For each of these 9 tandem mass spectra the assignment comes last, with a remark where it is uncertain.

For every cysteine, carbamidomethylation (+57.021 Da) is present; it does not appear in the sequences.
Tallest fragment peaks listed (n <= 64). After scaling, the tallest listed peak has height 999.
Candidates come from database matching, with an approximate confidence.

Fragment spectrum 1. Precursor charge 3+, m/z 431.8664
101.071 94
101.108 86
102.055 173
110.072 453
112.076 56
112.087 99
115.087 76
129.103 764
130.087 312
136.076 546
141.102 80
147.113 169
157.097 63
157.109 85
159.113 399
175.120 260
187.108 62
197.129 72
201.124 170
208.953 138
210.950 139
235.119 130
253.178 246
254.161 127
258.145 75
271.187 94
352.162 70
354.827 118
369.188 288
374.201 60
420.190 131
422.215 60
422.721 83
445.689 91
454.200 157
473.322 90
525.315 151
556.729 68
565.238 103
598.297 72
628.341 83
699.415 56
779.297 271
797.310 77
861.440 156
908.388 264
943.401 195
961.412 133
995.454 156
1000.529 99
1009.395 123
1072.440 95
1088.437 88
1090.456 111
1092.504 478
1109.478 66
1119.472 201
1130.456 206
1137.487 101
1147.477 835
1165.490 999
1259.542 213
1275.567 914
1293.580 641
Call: RPDQQLQGEGK + a calcium ion in place of two protons (+37.947 Da) (site open) - probable
Source protein: SERPINE1 mRNA-binding protein 1 (SERBP1, Q8NC51)
Marked peaks:
101.071 94 imm. Q
101.108 86 imm. K
102.055 173 imm. E
110.072 453 ?
112.076 56 ?
112.087 99 imm. R-17
115.087 76 ?
129.103 764 y1-18
130.087 312 y1-17
136.076 546 ?
141.102 80 ?
147.113 169 y1
157.097 63 ?
157.109 85 ?
159.113 399 ?
175.120 260 ?
187.108 62 y2-17
197.129 72 ?
201.124 170 ?
208.953 138 ?
210.950 139 ?
235.119 130 ?
253.178 246 ?
254.161 127 b2
258.145 75 ?
271.187 94 ?
352.162 70 ?
354.827 118 ?
369.188 288 ?
374.201 60 ?
420.190 131 ?
422.215 60 ?
422.721 83 ?
445.689 91 ?
454.200 157 ?
473.322 90 ?
525.315 151 ?
556.729 68 ?
565.238 103 b10-18(2+)
598.297 72 ?
628.341 83 ?
699.415 56 ?
779.297 271 ?
797.310 77 ?
861.440 156 ?
908.388 264 ?
943.401 195 b8-18
961.412 133 b8
995.454 156 ?
1000.529 99 ?
1009.395 123 ?
1072.440 95 b9-18
1088.437 88 ?
1090.456 111 b9
1092.504 478 ?
1109.478 66 ?
1119.472 201 y10-18
1130.456 206 b10-17
1137.487 101 y10
1147.477 835 b10
1165.490 999 ?
1259.542 213 ?
1275.567 914 ?
1293.580 641 prec

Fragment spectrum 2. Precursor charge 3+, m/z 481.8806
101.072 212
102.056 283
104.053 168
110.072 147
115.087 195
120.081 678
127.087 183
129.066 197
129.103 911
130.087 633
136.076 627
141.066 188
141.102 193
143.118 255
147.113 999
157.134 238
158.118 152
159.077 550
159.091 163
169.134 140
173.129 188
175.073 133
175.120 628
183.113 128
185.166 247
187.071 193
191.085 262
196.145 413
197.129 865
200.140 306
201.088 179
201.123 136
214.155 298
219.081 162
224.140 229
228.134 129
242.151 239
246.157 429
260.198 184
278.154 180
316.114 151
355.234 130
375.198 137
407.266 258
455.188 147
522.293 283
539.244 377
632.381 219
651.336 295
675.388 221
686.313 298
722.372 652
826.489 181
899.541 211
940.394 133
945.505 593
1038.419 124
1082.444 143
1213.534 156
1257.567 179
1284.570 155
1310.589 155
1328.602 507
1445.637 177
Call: DALESTLAETEAR + a calcium ion in place of two protons (+37.947 Da) (site open) - unlikely
Marked peaks:
101.072 212 ?
102.056 283 imm. E
104.053 168 ?
110.072 147 ?
115.087 195 ?
120.081 678 ?
127.087 183 ?
129.066 197 ?
129.103 911 ?
130.087 633 ?
136.076 627 ?
141.066 188 ?
141.102 193 ?
143.118 255 ?
147.113 999 ?
157.134 238 ?
158.118 152 ?
159.077 550 a2
159.091 163 ?
169.134 140 ?
173.129 188 ?
175.073 133 ?
175.120 628 y1
183.113 128 ?
185.166 247 ?
187.071 193 b2
191.085 262 ?
196.145 413 ?
197.129 865 ?
200.140 306 ?
201.088 179 ?
201.123 136 ?
214.155 298 ?
219.081 162 ?
224.140 229 ?
228.134 129 ?
242.151 239 ?
246.157 429 y2
260.198 184 ?
278.154 180 ?
316.114 151 ?
355.234 130 ?
375.198 137 y3
407.266 258 ?
455.188 147 ?
522.293 283 ?
539.244 377 ?
632.381 219 ?
651.336 295 ?
675.388 221 ?
686.313 298 ?
722.372 652 ?
826.489 181 ?
899.541 211 ?
940.394 133 ?
945.505 593 ?
1038.419 124 ?
1082.444 143 ?
1213.534 156 ?
1257.567 179 y11
1284.570 155 ?
1310.589 155 y12-18
1328.602 507 y12
1445.637 177 ?

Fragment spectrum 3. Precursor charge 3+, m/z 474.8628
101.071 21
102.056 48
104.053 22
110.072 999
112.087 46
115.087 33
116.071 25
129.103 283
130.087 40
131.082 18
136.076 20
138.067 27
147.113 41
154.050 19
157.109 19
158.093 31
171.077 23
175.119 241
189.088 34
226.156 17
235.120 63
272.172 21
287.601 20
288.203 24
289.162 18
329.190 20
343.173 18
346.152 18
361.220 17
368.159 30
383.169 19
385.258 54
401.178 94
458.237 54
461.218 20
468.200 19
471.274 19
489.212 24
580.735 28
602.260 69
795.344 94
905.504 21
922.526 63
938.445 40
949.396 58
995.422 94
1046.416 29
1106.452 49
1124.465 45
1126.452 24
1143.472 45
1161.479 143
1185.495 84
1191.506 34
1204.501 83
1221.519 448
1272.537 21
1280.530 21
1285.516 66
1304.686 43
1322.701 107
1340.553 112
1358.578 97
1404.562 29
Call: HPEAEM[Oxidation]AQNSVR with a calcium ion in place of two protons (+37.947 Da) (unlocalised) - unlikely
Marked peaks:
101.071 21 imm. Q
102.056 48 imm. E
104.053 22 imm. M
110.072 999 imm. H
112.087 46 imm. R-17
115.087 33 ?
116.071 25 ?
129.103 283 ?
130.087 40 ?
131.082 18 ?
136.076 20 ?
138.067 27 ?
147.113 41 ?
154.050 19 ?
157.109 19 y1-18
158.093 31 y1-17
171.077 23 ?
175.119 241 y1
189.088 34 ?
226.156 17 ?
235.120 63 b2
272.172 21 ?
287.601 20 ?
288.203 24 ?
289.162 18 ?
329.190 20 ?
343.173 18 ?
346.152 18 b3-18
361.220 17 y3
368.159 30 ?
383.169 19 ?
385.258 54 ?
401.178 94 int. AQNS
458.237 54 y4-17
461.218 20 ?
468.200 19 ?
471.274 19 ?
489.212 24 ?
580.735 28 ?
602.260 69 ?
795.344 94 ?
905.504 21 ?
922.526 63 ?
938.445 40 ?
949.396 58 ?
995.422 94 y9-64
1046.416 29 ?
1106.452 49 ?
1124.465 45 y10-64
1126.452 24 ?
1143.472 45 ?
1161.479 143 ?
1185.495 84 ?
1191.506 34 ?
1204.501 83 ?
1221.519 448 y11-64
1272.537 21 ?
1280.530 21 ?
1285.516 66 y11
1304.686 43 ?
1322.701 107 ?
1340.553 112 ?
1358.578 97 ?
1404.562 29 ?

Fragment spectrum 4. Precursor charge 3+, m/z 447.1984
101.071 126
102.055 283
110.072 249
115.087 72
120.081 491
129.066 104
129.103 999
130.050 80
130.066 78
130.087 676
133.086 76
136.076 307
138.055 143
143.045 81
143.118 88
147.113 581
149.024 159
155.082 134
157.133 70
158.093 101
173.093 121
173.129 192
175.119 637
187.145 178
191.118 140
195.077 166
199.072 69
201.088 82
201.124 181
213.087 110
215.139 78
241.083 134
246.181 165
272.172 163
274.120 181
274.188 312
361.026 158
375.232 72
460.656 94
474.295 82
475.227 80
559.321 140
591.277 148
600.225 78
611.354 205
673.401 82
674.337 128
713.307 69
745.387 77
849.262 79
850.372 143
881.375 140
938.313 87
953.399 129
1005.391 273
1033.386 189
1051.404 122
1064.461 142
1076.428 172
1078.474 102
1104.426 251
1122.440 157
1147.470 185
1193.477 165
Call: none found

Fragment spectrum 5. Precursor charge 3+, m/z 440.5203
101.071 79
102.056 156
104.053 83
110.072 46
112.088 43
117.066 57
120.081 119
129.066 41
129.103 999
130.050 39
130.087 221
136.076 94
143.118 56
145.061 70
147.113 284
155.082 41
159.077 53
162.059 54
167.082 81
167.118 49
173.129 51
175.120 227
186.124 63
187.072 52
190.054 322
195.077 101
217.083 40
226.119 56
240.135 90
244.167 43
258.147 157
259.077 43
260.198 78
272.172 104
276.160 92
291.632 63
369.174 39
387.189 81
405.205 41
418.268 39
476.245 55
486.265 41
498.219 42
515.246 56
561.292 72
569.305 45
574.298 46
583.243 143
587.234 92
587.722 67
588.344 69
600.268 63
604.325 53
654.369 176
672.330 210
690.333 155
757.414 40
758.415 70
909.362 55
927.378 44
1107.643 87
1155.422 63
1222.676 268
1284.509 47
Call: KMDETDASSAVK and a calcium ion in place of two protons (+37.947 Da), position not fixed by the fragments - unlikely or DNGERDNNEEK - unlikely
More than one peptide fits the precursor and some of the fragments.
Marked peaks, taking the likeliest candidate:
101.071 79 ?
102.056 156 imm. E
104.053 83 imm. M
110.072 46 ?
112.088 43 ?
117.066 57 ?
120.081 119 ?
129.066 41 ?
129.103 999 y1-18
130.050 39 ?
130.087 221 y1-17
136.076 94 ?
143.118 56 ?
145.061 70 ?
147.113 284 y1
155.082 41 ?
159.077 53 ?
162.059 54 ?
167.082 81 ?
167.118 49 ?
173.129 51 ?
175.120 227 ?
186.124 63 ?
187.072 52 ?
190.054 322 ?
195.077 101 ?
217.083 40 ?
226.119 56 ?
240.135 90 ?
244.167 43 ?
258.147 157 ?
259.077 43 ?
260.198 78 ?
272.172 104 ?
276.160 92 ?
291.632 63 ?
369.174 39 ?
387.189 81 ?
405.205 41 ?
418.268 39 ?
476.245 55 ?
486.265 41 ?
498.219 42 ?
515.246 56 ?
561.292 72 ?
569.305 45 ?
574.298 46 ?
583.243 143 ?
587.234 92 b11(2+)
587.722 67 y11-17(2+)
588.344 69 ?
600.268 63 ?
604.325 53 ?
654.369 176 ?
672.330 210 ?
690.333 155 ?
757.414 40 ?
758.415 70 ?
909.362 55 ?
927.378 44 y9-18
1107.643 87 ?
1155.422 63 b11-18
1222.676 268 ?
1284.509 47 ?

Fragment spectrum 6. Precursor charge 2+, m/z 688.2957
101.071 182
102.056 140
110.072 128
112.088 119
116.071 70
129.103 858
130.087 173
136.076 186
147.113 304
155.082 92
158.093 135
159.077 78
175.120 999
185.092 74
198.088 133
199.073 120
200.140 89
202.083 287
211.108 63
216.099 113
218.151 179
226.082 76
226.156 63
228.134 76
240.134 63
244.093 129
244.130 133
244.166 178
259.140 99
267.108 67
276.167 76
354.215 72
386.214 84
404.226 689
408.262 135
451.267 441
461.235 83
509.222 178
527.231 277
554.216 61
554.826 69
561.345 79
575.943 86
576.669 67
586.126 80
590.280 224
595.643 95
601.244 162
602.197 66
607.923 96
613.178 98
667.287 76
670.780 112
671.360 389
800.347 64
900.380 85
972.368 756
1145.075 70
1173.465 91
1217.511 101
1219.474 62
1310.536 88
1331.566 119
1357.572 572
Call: ASGAGSEFQDQTR + a sodium ion in place of a proton (+21.982 Da) (site open) - possible
Marked peaks:
101.071 182 imm. Q
102.056 140 ?
110.072 128 ?
112.088 119 imm. R-17
116.071 70 ?
129.103 858 ?
130.087 173 ?
136.076 186 ?
147.113 304 ?
155.082 92 ?
158.093 135 y1-17
159.077 78 b2
175.120 999 y1
185.092 74 ?
198.088 133 b3-18
199.073 120 ?
200.140 89 ?
202.083 287 ?
211.108 63 ?
216.099 113 b3
218.151 179 ?
226.082 76 ?
226.156 63 ?
228.134 76 ?
240.134 63 ?
244.093 129 ?
244.130 133 ?
244.166 178 ?
259.140 99 y2-17
267.108 67 ?
276.167 76 y2
354.215 72 ?
386.214 84 y3-18
404.226 689 y3
408.262 135 ?
451.267 441 ?
461.235 83 ?
509.222 178 ?
527.231 277 ?
554.216 61 ?
554.826 69 ?
561.345 79 ?
575.943 86 ?
576.669 67 ?
586.126 80 ?
590.280 224 ?
595.643 95 ?
601.244 162 ?
602.197 66 ?
607.923 96 ?
613.178 98 ?
667.287 76 ?
670.780 112 ?
671.360 389 ?
800.347 64 ?
900.380 85 ?
972.368 756 b10
1145.075 70 ?
1173.465 91 ?
1217.511 101 y11
1219.474 62 ?
1310.536 88 ?
1331.566 119 ?
1357.572 572 ?

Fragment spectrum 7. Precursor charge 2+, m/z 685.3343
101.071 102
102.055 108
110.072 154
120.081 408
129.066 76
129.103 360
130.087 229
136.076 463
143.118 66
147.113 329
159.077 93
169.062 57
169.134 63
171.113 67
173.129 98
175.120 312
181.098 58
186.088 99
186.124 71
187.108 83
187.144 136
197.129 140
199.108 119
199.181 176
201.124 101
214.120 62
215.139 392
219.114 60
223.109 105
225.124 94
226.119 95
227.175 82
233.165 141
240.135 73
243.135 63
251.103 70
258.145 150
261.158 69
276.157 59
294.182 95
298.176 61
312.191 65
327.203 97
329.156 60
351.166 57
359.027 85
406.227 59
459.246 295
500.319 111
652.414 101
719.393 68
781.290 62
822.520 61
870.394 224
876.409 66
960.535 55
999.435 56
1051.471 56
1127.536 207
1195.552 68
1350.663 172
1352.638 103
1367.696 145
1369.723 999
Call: ELGSLPQEAFEK, carrying a sodium ion in place of a proton (+21.982 Da) at an undetermined site - possible
Marked peaks:
101.071 102 imm. Q
102.055 108 a1
110.072 154 ?
120.081 408 imm. F
129.066 76 ?
129.103 360 y1-18
130.087 229 y1-17
136.076 463 ?
143.118 66 ?
147.113 329 y1
159.077 93 ?
169.062 57 ?
169.134 63 ?
171.113 67 ?
173.129 98 ?
175.120 312 ?
181.098 58 ?
186.088 99 ?
186.124 71 ?
187.108 83 ?
187.144 136 ?
197.129 140 ?
199.108 119 ?
199.181 176 ?
201.124 101 ?
214.120 62 ?
215.139 392 a2
219.114 60 ?
223.109 105 ?
225.124 94 b2-18
226.119 95 ?
227.175 82 ?
233.165 141 ?
240.135 73 ?
243.135 63 b2
251.103 70 ?
258.145 150 y2-18
261.158 69 ?
276.157 59 y2
294.182 95 ?
298.176 61 int. SLP
312.191 65 ?
327.203 97 ?
329.156 60 ?
351.166 57 ?
359.027 85 ?
406.227 59 ?
459.246 295 ?
500.319 111 ?
652.414 101 ?
719.393 68 ?
781.290 62 ?
822.520 61 ?
870.394 224 y7
876.409 66 b8
960.535 55 ?
999.435 56 ?
1051.471 56 ?
1127.536 207 y10
1195.552 68 ?
1350.663 172 ?
1352.638 103 ?
1367.696 145 ?
1369.723 999 ?

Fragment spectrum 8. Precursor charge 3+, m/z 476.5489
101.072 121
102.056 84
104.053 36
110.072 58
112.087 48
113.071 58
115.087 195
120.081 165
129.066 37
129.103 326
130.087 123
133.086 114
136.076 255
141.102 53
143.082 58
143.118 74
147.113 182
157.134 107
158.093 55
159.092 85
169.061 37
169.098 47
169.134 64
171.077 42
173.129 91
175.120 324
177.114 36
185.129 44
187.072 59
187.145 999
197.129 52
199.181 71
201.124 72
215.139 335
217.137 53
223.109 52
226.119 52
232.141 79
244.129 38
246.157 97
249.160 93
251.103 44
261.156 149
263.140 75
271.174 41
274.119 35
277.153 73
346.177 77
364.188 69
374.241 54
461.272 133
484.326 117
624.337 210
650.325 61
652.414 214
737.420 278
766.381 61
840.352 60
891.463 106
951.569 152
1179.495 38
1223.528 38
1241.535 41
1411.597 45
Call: unidentified

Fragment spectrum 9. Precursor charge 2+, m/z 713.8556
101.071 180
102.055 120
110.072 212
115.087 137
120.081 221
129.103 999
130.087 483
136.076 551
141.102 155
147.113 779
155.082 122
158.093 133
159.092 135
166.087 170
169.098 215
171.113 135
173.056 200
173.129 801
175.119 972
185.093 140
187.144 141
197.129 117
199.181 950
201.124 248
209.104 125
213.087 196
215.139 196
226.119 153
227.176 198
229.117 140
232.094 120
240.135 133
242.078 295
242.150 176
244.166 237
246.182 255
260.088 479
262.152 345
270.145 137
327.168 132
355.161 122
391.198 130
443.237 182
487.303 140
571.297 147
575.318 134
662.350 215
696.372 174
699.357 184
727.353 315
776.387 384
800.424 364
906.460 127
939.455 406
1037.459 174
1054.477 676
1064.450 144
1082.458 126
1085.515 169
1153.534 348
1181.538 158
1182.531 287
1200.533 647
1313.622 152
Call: IIDDSDSNLSVVK + a sodium ion in place of a proton (+21.982 Da) (site open) - possible or ILDDSDSNLSVVK + a sodium ion in place of a proton (+21.982 Da) (site open) - unlikely
Leucine and isoleucine cannot be told apart here.
Marked peaks, taking the likeliest candidate:
101.071 180 ?
102.055 120 ?
110.072 212 ?
115.087 137 ?
120.081 221 ?
129.103 999 y1-18
130.087 483 y1-17
136.076 551 ?
141.102 155 ?
147.113 779 y1
155.082 122 ?
158.093 133 ?
159.092 135 ?
166.087 170 ?
169.098 215 ?
171.113 135 ?
173.056 200 ?
173.129 801 ?
175.119 972 ?
185.093 140 ?
187.144 141 ?
197.129 117 ?
199.181 950 a2
201.124 248 ?
209.104 125 ?
213.087 196 ?
215.139 196 ?
226.119 153 ?
227.176 198 b2
229.117 140 ?
232.094 120 ?
240.135 133 ?
242.078 295 ?
242.150 176 ?
244.166 237 ?
246.182 255 y2
260.088 479 ?
262.152 345 ?
270.145 137 ?
327.168 132 ?
355.161 122 ?
391.198 130 ?
443.237 182 ?
487.303 140 ?
571.297 147 ?
575.318 134 ?
662.350 215 ?
696.372 174 ?
699.357 184 ?
727.353 315 ?
776.387 384 ?
800.424 364 ?
906.460 127 ?
939.455 406 ?
1037.459 174 ?
1054.477 676 ?
1064.450 144 b10-18
1082.458 126 b10
1085.515 169 y10
1153.534 348 a11
1181.538 158 b11
1182.531 287 y11-18
1200.533 647 y11
1313.622 152 y12

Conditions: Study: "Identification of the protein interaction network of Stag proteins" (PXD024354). The sample material stems from Homo sapiens. The study maps chromatin-bound STAG1 (SA1) interaction partners in HCT116 cells with and without acute auxin-induced RAD21 (cohesin) degradation. SA1 immunoprecipitations from untreated, auxin-treated, control siRNA and SA1 siRNA cells, plus IgG mock pulldowns, were compared by label-free quantification in three biological replicates. Cleaved with trypsin. Instrument | Q Exactive. These are deconvoluted peaks, so an ion of higher charge, the precursor included, can appear at its 1+ m/z.